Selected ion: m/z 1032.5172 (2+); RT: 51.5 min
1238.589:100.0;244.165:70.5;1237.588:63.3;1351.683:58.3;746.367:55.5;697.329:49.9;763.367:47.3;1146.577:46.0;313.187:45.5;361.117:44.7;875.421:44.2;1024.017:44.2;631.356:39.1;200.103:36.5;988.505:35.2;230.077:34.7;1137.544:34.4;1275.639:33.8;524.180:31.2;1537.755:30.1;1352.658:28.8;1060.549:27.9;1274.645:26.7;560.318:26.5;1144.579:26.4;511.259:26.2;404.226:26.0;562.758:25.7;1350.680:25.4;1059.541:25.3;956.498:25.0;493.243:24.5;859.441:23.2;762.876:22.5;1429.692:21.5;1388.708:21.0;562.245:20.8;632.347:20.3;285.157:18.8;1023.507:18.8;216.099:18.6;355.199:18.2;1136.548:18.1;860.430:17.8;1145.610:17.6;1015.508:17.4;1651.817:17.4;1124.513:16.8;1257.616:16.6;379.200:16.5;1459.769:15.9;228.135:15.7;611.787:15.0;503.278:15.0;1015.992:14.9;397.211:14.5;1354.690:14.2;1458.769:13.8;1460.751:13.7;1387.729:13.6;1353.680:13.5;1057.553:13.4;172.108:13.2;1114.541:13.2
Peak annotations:
244.165	y2
1237.588	y10
697.329	b6-17
313.187	b3
1024.017	precursor-18(2+) M+1
200.103	b2
1350.680	y11
859.441	y7
1023.507	precursor-18(2+)
355.199	y3-17
1136.548	y9
397.211	b4-17
172.108	a2
Rank 1: QALTNWITNYLNEMQPK
Assignment confidence: probable, 90%
Mods: none
Calculated mass: 2063.0146 Da
Mass error: +2.5 ppm
Intensity explained: 25%
Bonds covered: 7 of 16
From protein: 3-methyl-2-oxobutanoate dehydrogenase (2-methylpropanoyl-transferring) (Celly_2779, F0RB19)
Organism: Cellulophaga lytica
Observed mass: 2063.020 Da
Order taken from the database: Q1-A2, T4-W6, N9-Y10, L11-Q15, P16-K17

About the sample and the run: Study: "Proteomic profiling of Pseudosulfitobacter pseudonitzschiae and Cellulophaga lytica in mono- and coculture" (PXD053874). Species in the dataset: Cellulophaga lytica and Pseudosulfitobacter pseudonitzschiae. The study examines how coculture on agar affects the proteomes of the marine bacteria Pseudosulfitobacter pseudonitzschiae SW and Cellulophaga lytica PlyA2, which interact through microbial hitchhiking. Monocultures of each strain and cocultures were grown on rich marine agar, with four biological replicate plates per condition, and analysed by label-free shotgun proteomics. Recorded for this sample: material: cells from agar colonies; medium: RMAR agar (1.2% agar). enzyme=trypsin. Spectra were acquired by HCD fragmentation; the instrument was Orbitrap Exploris 480.